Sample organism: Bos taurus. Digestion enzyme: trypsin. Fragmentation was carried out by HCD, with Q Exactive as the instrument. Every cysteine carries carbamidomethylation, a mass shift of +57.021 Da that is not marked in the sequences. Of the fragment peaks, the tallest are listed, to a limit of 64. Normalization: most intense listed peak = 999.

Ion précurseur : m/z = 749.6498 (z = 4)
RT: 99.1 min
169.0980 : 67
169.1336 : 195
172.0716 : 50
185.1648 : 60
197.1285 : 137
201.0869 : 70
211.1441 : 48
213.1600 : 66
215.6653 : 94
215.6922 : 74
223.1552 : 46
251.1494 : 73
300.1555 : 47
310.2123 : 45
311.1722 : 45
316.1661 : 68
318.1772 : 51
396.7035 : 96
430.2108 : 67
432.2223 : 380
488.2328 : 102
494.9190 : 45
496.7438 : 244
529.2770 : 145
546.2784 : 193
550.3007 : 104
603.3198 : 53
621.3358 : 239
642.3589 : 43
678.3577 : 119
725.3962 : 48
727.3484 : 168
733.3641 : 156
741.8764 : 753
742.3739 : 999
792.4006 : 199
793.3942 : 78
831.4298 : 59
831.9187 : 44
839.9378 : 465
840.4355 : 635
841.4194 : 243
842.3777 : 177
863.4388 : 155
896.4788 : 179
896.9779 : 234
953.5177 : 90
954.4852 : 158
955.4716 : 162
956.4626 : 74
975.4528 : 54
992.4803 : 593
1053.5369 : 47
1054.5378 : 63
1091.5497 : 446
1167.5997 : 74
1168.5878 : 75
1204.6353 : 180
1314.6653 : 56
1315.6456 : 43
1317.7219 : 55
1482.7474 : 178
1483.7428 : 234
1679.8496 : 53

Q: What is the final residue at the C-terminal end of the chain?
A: That is lysine (K).

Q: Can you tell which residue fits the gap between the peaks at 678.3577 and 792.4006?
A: A difference of 114.0429 is observed; it matches asparagine (N), residue mass 114.0429.

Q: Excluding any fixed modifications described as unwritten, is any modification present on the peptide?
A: No.

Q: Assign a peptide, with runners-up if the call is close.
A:
1. HIADLAGNAEVILPVPAFNVINGGSHAGNK [confident]

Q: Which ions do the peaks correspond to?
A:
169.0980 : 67 PA internal
169.1336 : 195 PV-CO internal
172.0716 : 50 GN internal
185.1648 : 60 VI-CO internal
197.1285 : 137 PV internal
201.0869 : 70 AE internal
211.1441 : 48 LP internal
213.1600 : 66 VI internal
215.6653 : 94 n/a
215.6922 : 74 n/a
223.1552 : 46 a2
251.1494 : 73 b2
300.1555 : 47 IAD internal
310.2123 : 45 LPV internal
311.1722 : 45 b6++
316.1661 : 68 PAF internal
318.1772 : 51 y3
396.7035 : 96 b8++
430.2108 : 67 PAFN internal
432.2223 : 380 b9++
488.2328 : 102 b10-NH3++
494.9190 : 45 y15+++
496.7438 : 244 b10++
529.2770 : 145 PAFNV internal
546.2784 : 193 b11++
550.3007 : 104 b5
603.3198 : 53 b6-H2O
621.3358 : 239 b6
642.3589 : 43 PAFNVI internal
678.3577 : 119 b7
725.3962 : 48 n/a
727.3484 : 168 y8
733.3641 : 156 y15-NH3++
741.8764 : 753 y15++
742.3739 : 999 y15++ isotope
792.4006 : 199 b8
793.3942 : 78 n/a
831.4298 : 59 y17-NH3++
831.9187 : 44 n/a
839.9378 : 465 y17++
840.4355 : 635 y17++ isotope
841.4194 : 243 n/a
842.3777 : 177 n/a
863.4388 : 155 b9
896.4788 : 179 y18++
896.9779 : 234 y18++ isotope
953.5177 : 90 y29+++
954.4852 : 158 y10
955.4716 : 162 n/a
956.4626 : 74 n/a
975.4528 : 54 b10-NH3
992.4803 : 593 b10
1053.5369 : 47 y11
1054.5378 : 63 n/a
1091.5497 : 446 b11
1167.5997 : 74 n/a
1168.5878 : 75 n/a
1204.6353 : 180 b12
1314.6653 : 56 y13
1315.6456 : 43 n/a
1317.7219 : 55 b13
1482.7474 : 178 y15
1483.7428 : 234 y15 isotope
1679.8496 : 53 n/a